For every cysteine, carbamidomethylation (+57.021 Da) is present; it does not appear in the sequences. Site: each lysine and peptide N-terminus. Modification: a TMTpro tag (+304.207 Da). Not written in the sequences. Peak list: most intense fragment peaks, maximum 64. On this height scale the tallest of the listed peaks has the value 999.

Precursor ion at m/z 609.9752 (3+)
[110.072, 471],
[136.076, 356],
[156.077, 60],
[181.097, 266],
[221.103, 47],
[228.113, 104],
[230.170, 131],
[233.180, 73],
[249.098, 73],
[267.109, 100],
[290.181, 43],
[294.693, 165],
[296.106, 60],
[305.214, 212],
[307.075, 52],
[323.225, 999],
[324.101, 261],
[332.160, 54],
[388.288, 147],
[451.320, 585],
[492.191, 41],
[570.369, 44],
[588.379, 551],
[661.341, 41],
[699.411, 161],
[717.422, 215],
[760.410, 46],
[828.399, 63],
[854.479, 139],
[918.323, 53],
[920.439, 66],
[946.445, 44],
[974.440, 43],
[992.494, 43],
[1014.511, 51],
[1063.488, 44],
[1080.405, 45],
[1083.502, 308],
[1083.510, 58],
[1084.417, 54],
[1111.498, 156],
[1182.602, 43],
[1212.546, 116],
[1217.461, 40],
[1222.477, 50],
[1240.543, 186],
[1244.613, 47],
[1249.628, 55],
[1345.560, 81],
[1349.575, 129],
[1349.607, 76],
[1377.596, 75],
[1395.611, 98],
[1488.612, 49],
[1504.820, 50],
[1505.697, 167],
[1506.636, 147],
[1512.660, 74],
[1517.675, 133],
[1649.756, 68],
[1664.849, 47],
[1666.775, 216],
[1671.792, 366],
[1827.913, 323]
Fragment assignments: 110.072 imm. H, 136.076 imm. Y, 294.693 y2++, 305.214 whole tag, 451.320 y1, 570.369 y2-H2O, 588.379 y2, 699.411 y3-H2O, 717.422 y3, 854.479 y4, 946.445 a5, 974.440 b5, 1014.511 y5, 1083.502 a6, 1111.498 b6, 1182.602 y7-H2O, 1212.546 a7, 1240.543 b7, 1349.607 a8, 1377.596 b8, 1827.913 parent
Ranked matches:
1) YCVSCHEHK (99%)
Modifications: only the fixed ones | Chemical formula: C66[13C]14H124N18[15N]4O22S2 | Explained intensity: 47% | Backbone bonds with an ion: 5 of 8 | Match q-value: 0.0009 | From protein: Four and a half LIM domains protein 1 (FHL1, A0A9F2NR56) | Position in protein: 165-173 | Observed mass: 1826.904 Da | Residues whose order the peaks leave open: Y1-S4

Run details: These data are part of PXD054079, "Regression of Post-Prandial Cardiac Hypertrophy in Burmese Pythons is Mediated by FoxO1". Source organism: Python bivittatus. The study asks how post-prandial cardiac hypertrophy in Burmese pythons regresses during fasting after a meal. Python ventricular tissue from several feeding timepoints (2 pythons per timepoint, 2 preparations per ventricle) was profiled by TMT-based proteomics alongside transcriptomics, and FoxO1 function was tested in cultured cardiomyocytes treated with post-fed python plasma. Experimental condition: material: heart ventricle tissue; mixed: pooled feeding timepoints (TMT multiplex). Proteolysis was carried out with trypsin. Tandem mass spectra were obtained on Q Exactive HF-X. These are deconvoluted peaks, so an ion of higher charge, the precursor included, can appear at its 1+ m/z.